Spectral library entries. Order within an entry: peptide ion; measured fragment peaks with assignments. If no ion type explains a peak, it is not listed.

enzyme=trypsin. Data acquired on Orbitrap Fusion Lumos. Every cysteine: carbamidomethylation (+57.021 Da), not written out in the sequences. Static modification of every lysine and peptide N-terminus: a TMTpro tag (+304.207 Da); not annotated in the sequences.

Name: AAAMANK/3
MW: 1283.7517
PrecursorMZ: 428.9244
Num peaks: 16
203.085 1 int(AM)
305.214 12 whole tag
348.257 3 a1
376.251 14 b1
419.294 2 a2
447.289 41 b2
451.320 24 y1
490.331 9 a3
518.326 100 b3
548.336 9 y2-NH3
565.363 25 y2
619.373 5 y3-NH3
621.372 5 a4
636.400 12 y3
649.366 31 b4
720.404 4 b5
Certainty: 99%

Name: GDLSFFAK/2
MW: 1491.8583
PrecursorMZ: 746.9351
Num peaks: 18
305.214 66 whole tag
362.236 19 b1
451.320 100 y1
477.262 61 b2
522.356 38 y2
590.347 26 b3
669.428 31 y3
677.381 16 b4
737.933 19 prec-H2O++
796.447 25 a5
816.487 27 y4
824.449 44 b5
903.525 35 y5
943.516 22 a6
971.514 50 b6
1014.556 30 a7
1016.603 31 y6
1042.552 19 b7
Certainty: 99%

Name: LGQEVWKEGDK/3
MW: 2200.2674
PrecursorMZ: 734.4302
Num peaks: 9
305.214 52 whole tag
390.304 20 a1
418.299 41 b1
451.320 100 y1
548.334 18 y2-H2O
623.369 27 y3
732.421 30 b4
752.413 24 y4
831.490 23 b5
Certainty: 99%